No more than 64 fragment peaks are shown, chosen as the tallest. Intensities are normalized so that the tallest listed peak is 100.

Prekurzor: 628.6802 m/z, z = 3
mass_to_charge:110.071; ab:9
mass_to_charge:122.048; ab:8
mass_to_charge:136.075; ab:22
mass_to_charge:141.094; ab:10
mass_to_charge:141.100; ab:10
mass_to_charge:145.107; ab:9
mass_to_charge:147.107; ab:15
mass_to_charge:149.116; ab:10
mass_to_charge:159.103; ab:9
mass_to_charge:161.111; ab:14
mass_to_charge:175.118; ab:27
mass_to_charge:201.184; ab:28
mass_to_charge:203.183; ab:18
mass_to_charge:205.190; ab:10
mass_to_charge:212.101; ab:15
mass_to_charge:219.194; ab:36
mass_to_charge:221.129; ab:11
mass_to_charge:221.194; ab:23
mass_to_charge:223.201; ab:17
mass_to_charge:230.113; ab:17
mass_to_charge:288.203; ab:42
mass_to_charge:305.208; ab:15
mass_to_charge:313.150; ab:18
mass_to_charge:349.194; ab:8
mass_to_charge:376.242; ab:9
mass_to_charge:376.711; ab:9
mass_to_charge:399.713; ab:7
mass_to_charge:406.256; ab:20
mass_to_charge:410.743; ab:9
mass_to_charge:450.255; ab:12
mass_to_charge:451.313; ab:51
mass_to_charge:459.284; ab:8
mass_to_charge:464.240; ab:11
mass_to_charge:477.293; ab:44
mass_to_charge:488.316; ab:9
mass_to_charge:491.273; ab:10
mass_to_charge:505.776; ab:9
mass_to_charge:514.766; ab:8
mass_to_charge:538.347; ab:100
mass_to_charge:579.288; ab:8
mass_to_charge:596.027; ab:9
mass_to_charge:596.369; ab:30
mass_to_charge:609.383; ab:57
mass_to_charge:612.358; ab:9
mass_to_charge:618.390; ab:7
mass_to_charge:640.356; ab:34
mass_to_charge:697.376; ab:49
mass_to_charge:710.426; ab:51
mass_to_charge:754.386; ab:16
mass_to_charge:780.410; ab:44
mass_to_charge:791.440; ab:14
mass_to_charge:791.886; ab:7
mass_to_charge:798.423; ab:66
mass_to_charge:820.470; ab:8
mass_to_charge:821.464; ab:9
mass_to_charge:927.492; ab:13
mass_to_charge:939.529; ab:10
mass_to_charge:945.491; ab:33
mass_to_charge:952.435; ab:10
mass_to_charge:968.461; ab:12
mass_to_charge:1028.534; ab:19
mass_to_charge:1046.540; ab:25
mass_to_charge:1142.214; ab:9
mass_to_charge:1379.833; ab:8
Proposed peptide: [+304.2054]-TAYGTFTQTASK[+304.2054]
Confidence in the match: secure, 99%
Other candidates: none found
Monoisotopic mass: 1883.0250 Da; Measured neutral mass: 1883.019 Da; Residues the ladder does not order: none
Peak annotations: Y immonium 136.08; int(TQ-H2O) 212.10; int(TQ) 230.11; whole tag 305.21; b1 406.26; y5-H2O^2 410.74; y1 451.31; b2-H2O 459.28; b2 477.29; y2 538.35; y3 609.38; a3 612.36; b3 640.36; b4 697.38; y4 710.43; b5-H2O 780.41; b5 798.42; y5-H2O 820.47; y5-NH3 821.46; y6 939.53; b6 945.49; b7-H2O 1028.53; b7 1046.54

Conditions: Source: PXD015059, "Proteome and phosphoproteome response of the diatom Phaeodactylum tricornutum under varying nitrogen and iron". The sample comes from Phaeodactylum tricornutum. Experimental condition: material: cells; fraction: fraction 2. The experiment used LTQ Orbitrap Velos as its mass spectrometer.